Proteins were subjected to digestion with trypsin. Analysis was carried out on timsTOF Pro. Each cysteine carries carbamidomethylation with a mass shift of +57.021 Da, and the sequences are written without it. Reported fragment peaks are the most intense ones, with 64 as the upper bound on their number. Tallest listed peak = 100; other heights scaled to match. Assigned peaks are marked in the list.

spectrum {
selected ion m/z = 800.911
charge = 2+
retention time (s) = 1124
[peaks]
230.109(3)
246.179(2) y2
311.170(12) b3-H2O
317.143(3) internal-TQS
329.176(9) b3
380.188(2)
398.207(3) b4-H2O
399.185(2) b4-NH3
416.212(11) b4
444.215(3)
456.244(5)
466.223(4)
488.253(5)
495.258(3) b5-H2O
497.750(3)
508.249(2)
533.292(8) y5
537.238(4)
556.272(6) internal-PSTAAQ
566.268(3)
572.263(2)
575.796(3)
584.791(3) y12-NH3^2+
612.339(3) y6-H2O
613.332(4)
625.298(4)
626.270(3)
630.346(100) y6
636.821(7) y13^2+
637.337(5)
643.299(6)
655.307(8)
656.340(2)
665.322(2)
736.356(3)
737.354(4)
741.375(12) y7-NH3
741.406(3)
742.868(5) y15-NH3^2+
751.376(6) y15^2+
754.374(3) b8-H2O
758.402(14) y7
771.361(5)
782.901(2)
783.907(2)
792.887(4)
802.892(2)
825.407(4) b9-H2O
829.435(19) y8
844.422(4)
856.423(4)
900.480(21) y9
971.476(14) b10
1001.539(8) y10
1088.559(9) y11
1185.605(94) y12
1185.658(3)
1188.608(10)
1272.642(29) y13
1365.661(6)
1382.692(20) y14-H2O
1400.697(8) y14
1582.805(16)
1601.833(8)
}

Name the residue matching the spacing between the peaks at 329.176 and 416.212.
The gap amounts to 87.036; the matching residue is serine (S) at residue mass 87.032.

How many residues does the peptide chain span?
A total of 16 residues.

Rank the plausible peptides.
VTQSPSTAAQPGETVK, probability 0.99

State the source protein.
Ig-like domain-containing protein (A0A8C2C5K8, Cyprinus carpio), residues 19 to 34; number of other genes with the same peptide: 31.

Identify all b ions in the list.
b3, b4 and b10.